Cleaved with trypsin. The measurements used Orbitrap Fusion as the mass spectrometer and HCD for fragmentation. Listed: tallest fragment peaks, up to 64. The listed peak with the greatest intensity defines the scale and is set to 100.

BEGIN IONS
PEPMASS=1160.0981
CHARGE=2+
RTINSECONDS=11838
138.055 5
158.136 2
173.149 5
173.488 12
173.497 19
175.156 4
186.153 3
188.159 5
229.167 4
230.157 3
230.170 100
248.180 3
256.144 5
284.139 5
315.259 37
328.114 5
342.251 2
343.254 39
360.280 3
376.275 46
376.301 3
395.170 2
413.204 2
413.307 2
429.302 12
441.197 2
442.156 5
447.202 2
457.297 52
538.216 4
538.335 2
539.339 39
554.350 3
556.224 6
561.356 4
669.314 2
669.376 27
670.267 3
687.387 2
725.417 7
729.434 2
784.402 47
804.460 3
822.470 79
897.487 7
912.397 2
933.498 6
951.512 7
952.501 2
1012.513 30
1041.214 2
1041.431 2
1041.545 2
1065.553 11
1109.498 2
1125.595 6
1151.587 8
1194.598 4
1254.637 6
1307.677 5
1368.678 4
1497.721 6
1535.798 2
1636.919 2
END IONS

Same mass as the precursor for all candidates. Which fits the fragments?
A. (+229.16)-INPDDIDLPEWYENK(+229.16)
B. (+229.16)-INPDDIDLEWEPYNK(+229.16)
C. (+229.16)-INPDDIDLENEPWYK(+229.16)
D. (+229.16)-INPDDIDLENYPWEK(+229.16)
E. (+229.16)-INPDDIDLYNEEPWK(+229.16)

C

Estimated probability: 99%
Peak identities:
230.170: whole tag
256.144: PW-CO internal
284.139: PW internal
315.259: a1+
328.114: PDD internal
343.254: b1+
376.275: y1+
429.302: a2+
441.197: PDDI internal
442.156: NPDD internal
447.202: PWY internal
457.297: b2+
539.339: y2+
554.350: b3+
556.224: PDDID internal
669.376: b4+
725.417: y3+
784.402: b5+
804.460: y4-H2O+
822.470: y4+
897.487: b6+
933.498: y5-H2O+
951.512: y5+
1012.513: b7+
1065.553: y6+
1125.595: b8+
1151.587: parent-NH3++
1194.598: y7+
1254.637: b9+
1307.677: y8+
1368.678: b10+
1497.721: b11+
1535.798: y10+